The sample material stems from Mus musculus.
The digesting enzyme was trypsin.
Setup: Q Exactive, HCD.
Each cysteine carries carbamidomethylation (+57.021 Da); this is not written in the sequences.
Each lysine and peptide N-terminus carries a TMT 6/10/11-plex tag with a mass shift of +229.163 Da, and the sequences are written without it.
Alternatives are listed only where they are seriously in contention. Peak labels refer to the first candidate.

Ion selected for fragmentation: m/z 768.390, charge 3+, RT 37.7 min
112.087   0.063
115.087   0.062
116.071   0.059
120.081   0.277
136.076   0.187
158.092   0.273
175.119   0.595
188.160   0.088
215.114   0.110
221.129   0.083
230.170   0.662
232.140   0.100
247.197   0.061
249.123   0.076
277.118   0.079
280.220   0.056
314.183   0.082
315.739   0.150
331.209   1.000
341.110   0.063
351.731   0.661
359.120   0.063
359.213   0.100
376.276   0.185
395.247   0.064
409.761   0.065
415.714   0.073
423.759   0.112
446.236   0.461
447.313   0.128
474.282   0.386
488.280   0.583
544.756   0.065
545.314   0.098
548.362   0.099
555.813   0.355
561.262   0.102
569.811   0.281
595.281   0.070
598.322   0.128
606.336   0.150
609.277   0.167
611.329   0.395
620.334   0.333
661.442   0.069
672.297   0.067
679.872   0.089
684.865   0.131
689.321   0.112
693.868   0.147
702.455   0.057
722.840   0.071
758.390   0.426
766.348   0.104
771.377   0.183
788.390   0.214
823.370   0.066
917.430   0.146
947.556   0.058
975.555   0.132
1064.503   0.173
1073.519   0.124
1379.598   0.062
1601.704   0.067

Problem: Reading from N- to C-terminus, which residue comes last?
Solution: Arginine (R)

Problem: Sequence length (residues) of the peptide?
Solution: A total of 16 residues.

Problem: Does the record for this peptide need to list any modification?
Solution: Yes: deamidation on N12.

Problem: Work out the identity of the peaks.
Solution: 175.119 (y1), 232.140 (y2), 331.209 (y3), 446.236 (y4), 561.262 (y5), 689.321 (y6), 788.390 (y7), 917.430 (y8), 1064.503 (y9), 1601.704 (y14), 702.455 (b2), 351.731 (b2²⁺), 395.247 (b3²⁺), 423.759 (b4²⁺), 975.555 (b5), 488.280 (b5²⁺), 569.811 (b6²⁺), 620.334 (b7²⁺), 693.868 (b8²⁺), 758.390 (b9²⁺), 158.092 (y1-NH3), 215.114 (y2-NH3), 314.183 (y3-NH3), 672.297 (y6-NH3), 611.329 (b7-H2O²⁺), 684.865 (b8-H2O²⁺), 947.556 (a5), 221.129 (TF-CO internal), 249.123 (TF internal), 277.118 (FE internal), 359.120 (QN(+0.98)D internal), 112.087 (imm(R-NH3)), 120.081 (imm(F)), 136.076 (imm(Y)), 230.170 (whole tag)

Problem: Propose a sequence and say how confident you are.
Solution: KDSGEYTFEVQN(+0.98)DVGR (prob. 99%)

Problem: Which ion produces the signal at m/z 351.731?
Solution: m/z 351.731 is assigned as b2²⁺, that is, the first 2 residues (KD), charge 2+.